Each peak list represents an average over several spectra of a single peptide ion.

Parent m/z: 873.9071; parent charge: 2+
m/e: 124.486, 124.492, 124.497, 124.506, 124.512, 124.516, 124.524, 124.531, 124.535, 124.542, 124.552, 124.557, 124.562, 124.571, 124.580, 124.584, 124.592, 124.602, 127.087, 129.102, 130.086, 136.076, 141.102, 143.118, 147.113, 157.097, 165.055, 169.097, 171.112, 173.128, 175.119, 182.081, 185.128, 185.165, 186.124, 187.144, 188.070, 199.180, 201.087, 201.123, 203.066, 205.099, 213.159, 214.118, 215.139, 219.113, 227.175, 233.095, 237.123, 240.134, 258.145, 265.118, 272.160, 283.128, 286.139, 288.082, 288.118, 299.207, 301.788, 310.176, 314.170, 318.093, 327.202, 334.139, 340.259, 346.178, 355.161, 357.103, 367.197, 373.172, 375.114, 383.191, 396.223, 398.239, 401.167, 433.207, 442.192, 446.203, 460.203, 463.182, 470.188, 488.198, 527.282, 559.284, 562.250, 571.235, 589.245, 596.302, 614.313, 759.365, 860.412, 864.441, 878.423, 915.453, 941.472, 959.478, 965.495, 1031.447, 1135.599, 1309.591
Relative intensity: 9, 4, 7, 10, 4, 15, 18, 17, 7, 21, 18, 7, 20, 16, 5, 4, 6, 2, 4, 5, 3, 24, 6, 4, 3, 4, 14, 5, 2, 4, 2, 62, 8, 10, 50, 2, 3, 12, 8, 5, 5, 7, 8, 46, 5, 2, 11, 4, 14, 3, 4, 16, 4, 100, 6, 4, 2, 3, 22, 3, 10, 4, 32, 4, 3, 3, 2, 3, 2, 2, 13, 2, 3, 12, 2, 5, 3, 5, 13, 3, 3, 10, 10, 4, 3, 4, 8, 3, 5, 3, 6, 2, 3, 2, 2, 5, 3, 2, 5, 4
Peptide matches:
* NVLAESYTVSDDGITY (prob. 0.99)
Mods: none; Calculated mass: 1745.7996 Da; Cleavages seen: 8 of 15; From protein: Glutathione-binding protein GsiB (gsiB, P75797); Residues: 73-88
What each peak is: imm Y 136.076; int(GI-CO) 143.118; int(GI) 171.112; int(TV-CO) 173.128; y1 182.081; int(LA) 185.128; int(VL-CO) 185.165; a2 186.124; int(IT-CO) 187.144; int(AE) 201.087; int(TV) 201.123; int(SD) 203.066; int(VL) 213.159; b2 214.118; int(IT) 215.139; y2-H2O 265.118; int(GIT) 272.160; y2 283.128; int(DGI) 286.139; int(DDG) 288.082; int(AES) 288.118; a3 299.207; b3-NH3 310.176; int(LAE) 314.170; int(SDD) 318.093; b3 327.202; int(SDDG) 375.114; b4 398.239; int(DDGI) 401.167; b5 527.282; b6-H2O 596.302; b6 614.313; b7-H2O 759.365; b8-H2O 860.412; b8 878.423; b9-H2O 959.478

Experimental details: Taxonomy: Escherichia coli. The peptide ions were fragmented by HCD.